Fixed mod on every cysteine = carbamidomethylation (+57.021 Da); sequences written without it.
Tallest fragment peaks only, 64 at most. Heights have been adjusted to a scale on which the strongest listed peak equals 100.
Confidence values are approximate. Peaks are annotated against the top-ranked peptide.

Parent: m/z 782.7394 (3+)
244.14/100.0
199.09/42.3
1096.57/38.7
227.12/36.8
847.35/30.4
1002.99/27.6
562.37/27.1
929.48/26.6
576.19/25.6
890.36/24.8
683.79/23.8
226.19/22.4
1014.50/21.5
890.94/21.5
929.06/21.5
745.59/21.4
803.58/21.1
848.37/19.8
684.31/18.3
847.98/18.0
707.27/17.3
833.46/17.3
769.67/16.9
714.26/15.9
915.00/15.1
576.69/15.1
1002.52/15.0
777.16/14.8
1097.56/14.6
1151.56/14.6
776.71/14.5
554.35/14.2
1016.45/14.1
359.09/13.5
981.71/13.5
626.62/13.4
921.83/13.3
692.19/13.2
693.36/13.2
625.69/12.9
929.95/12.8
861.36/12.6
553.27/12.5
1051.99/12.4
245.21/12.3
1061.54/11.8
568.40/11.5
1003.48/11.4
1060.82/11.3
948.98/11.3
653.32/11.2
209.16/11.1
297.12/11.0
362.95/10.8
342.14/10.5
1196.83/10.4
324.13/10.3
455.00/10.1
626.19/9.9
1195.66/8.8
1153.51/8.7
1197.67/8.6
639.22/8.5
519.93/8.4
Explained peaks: 244.14 y(2) +PK | 653.32 y(5) +YFV | 981.71 y(9) | 1096.57 y(10) +N(deam) | 1195.66 y(11) +V | 861.36 y(16)^2 | 1060.82 y(20)^2 | 227.12 b(2) +II | 568.40 b(5) +GFH | 1014.50 b(10) | 1151.56 b(11) +H | 576.19 b(11)^2 | 626.19 b(12)^2 +V | 683.79 b(13)^2 +N(deam) | 847.35 b(17)^2 | 929.06 b(18)^2 +Y | 1002.52 b(19)^2 +F | 226.19 y(2)-18 | 209.16 b(2)-18 | 199.09 a(2) | 1097.56 y(10) isotope
Suggested sequence: IIGFHGFAGNHVN(deam)SIGAYFVPK
Chance of being right: 98%
Mods: deamidation on N13
Chemical formula: C112H160N28O28
Calculated monoisotopic mass: 2345.1957 Da
Share of listed intensity explained: 44%
Protein: Jacalin-related lectin 34 (JAL34, O04310)
Organism: Arabidopsis thaliana
Neutral mass: 2345.196 Da

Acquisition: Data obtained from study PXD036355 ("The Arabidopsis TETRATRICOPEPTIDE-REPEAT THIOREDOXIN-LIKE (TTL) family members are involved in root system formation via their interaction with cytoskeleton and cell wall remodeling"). The sample was prepared from Arabidopsis thaliana. Experimental condition: material: seedlings (2-week-old); extract: anti-GFP immunoprecipitate. Peptides were generated by digestion with trypsin. The peptides were measured on Orbitrap Fusion. Fragments were measured at unit resolution, so match them within 0.5 m/z.